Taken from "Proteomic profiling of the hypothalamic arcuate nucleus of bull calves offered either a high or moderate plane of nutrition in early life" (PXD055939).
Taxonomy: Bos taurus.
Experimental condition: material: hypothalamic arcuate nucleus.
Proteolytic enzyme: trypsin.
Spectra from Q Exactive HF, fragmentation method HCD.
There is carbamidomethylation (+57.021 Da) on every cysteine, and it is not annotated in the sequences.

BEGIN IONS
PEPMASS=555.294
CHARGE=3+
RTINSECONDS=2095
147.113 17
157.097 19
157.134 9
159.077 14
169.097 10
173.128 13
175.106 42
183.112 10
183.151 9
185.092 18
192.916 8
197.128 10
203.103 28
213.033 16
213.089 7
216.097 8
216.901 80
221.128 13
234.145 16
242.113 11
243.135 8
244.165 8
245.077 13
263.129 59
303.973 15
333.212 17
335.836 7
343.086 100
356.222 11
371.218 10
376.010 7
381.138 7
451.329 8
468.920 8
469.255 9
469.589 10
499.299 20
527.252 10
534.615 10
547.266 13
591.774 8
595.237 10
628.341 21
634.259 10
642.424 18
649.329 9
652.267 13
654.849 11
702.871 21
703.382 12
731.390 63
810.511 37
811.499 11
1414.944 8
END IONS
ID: TTGPSSEGHPAPLVVSK
Confidence: high, 90%
Theoretical neutral mass: 1662.8577 Da
From protein: Family with sequence similarity 234 member B (FAM234B, F1N5E1)
Protein's organism: Bos taurus
Observed mass: 1662.860 Da
Order not fixed by the main ion series: P4-H9, P10-A11, P12-V14
Peaks accounted for: y15++ = 731.390, a2 = 175.106, y8 = 810.511, b2 = 203.103, y14++ = 702.871, b2-H2O = 185.092, y6 = 642.424, y1 = 147.113, y3 = 333.212, y2 = 234.145, b3-H2O = 242.113, y14+++ 13C2 = 469.589, y14+++ 13C = 469.255, y14+++ = 468.920